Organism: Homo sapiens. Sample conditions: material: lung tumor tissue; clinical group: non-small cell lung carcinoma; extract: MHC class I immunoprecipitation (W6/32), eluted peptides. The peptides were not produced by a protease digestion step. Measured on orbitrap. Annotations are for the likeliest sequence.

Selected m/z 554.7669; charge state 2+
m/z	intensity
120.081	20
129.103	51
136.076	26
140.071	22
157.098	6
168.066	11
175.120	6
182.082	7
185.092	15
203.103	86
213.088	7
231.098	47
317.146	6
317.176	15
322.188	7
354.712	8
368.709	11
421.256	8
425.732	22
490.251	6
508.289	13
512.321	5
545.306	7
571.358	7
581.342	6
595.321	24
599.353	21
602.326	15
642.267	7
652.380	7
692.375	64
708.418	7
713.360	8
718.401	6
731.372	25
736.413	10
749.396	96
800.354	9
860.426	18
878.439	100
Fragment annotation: 878.439 y8, 749.396 y7, 203.103 a2, 692.375 y6, 231.098 b2, 595.321 y5, 120.081 F immonium, 860.426 y8-H2O, 185.092 int(PS), 508.289 y4, 421.256 y3, 213.088 b2-H2O, 322.188 y2, 157.098 int(PS-CO)
Possible sequences:
- TEEGPSSVRF: 0.99
Modified residues: none
Calculated mass: 1107.5197 Da
Matched intensity: 61%
Bonds covered: 7 of 9
Organism: Homo sapiens
Neutral mass: 1107.519 Da